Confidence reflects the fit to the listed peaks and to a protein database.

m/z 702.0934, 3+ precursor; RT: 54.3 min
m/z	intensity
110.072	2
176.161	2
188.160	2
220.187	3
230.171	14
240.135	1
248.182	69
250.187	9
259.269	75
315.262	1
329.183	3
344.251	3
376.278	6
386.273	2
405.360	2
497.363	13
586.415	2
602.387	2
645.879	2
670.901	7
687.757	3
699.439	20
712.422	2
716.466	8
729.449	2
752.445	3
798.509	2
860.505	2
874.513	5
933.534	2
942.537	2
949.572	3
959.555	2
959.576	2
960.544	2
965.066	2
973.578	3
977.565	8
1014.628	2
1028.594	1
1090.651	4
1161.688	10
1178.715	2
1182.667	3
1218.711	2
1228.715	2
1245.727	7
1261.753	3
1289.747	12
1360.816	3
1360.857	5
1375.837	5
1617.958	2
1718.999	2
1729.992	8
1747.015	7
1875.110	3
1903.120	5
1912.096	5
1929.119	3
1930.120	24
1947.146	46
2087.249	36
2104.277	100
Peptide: (tmt)-RTIEFTIAQVPSRK(tmt) (99%)
Monoisotopic mass: 2103.2570 Da
Precursor error: +0.6 ppm
Intensity explained: 36%
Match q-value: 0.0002
Interpreted peaks:
  376.278 y1
  716.466 y4
  1014.628 y7
  1375.837 y10
  1617.958 y12
  1718.999 y13
  386.273 b1
  729.449 b4
  977.565 b6
  1090.651 b7
  1161.688 b8
  1289.747 b9
  602.387 y3-NH3
  699.439 y4-NH3
  798.509 y5-NH3
  712.422 b4-NH3
  959.555 b6-H2O
  960.544 b6-NH3
  949.572 a6
  1261.753 a9
  2104.277 prec
  230.171 whole tag

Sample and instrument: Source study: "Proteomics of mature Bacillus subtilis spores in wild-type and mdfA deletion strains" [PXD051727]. The analysed material came from Bacillus subtilis PY79. Sample conditions: strain: PY79; material: mature spores; extract: high pH reversed-phase peptide fraction; fraction: 8. The protease used was trypsin. Which instrument? Orbitrap Fusion.